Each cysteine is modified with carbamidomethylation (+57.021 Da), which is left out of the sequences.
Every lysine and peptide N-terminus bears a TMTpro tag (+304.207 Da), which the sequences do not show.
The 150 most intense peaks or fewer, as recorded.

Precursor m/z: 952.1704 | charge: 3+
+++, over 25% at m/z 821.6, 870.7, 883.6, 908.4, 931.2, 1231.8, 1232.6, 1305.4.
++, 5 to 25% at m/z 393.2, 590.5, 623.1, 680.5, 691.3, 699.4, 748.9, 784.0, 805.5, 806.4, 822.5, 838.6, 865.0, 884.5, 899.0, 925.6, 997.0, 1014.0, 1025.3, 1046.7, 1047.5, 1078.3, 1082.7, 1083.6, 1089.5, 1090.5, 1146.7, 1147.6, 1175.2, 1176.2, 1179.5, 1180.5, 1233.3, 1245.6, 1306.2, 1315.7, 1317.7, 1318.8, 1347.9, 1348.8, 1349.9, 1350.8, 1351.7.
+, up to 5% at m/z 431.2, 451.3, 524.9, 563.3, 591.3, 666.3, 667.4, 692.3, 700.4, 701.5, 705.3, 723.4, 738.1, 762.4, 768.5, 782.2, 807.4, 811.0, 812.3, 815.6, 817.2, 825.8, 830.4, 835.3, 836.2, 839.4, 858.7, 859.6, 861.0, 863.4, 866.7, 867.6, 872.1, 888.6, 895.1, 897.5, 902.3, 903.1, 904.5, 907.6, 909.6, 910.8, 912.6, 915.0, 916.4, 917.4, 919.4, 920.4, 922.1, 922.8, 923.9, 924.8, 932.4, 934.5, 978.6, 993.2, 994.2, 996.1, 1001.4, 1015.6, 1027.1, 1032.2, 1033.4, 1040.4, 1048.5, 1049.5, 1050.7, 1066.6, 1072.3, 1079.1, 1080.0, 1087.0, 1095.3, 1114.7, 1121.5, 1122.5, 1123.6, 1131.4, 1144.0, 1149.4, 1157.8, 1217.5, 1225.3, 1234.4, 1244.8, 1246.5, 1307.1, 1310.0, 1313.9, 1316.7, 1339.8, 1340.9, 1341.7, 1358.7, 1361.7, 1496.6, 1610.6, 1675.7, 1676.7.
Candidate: TFIGPGGNMPGYLRPETAQGIFLN (99%)
Calculated mass: 2853.4808 Da; Precursor mass error: +3.0 ppm; Intensity explained: 30%; From protein: Glycine--tRNA ligase (GARS1, P41250); Residues: 284-307; Species: Homo sapiens; Order taken from the database: T1-G4, P5-G7, N8-M9, P10-Y12, P15-E16, L23-N24
Identified fragments:
1231.8: b21^2+
883.6: b14^2+
1305.4: b22^2+
1146.7: b19^2+
590.5: b9^2+
1082.7: b18^2+
838.6: y15^2+
1089.5: y10
1179.5: b9
805.5: b13^2+
748.9: b12^2+
1090.5: y10 iso1
1175.2: b20^2+
393.2: y3
691.3: y6
1180.5: b9 iso1
723.4: b4
934.5: b7
863.4: y8
1358.7: y12
692.3: y6 iso1
762.4: y7
563.3: y5

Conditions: Species sampled: Homo sapiens. Retina punches were lysed in SDS/TEAB by bead beating and sonication, then S-Trap trypsin digested and TMTpro 16-plex labelled. The mixture was split into 20 online high-pH fractions, then run on low-pH 140-min RP LC on an Orbitrap Eclipse with SPS-MS3. Recorded for this sample: material: retina (macular punch inferior to fovea); mixed in multiplex: post-mortem interval 12 h and 18 h, 7 donors; fraction: high pH fraction 31% acetonitrile. enzyme=trypsin. For these measurements the instrument was Orbitrap Eclipse and fragmentation was done by CID. MS2 resolution: low (0.5 m/z tolerance).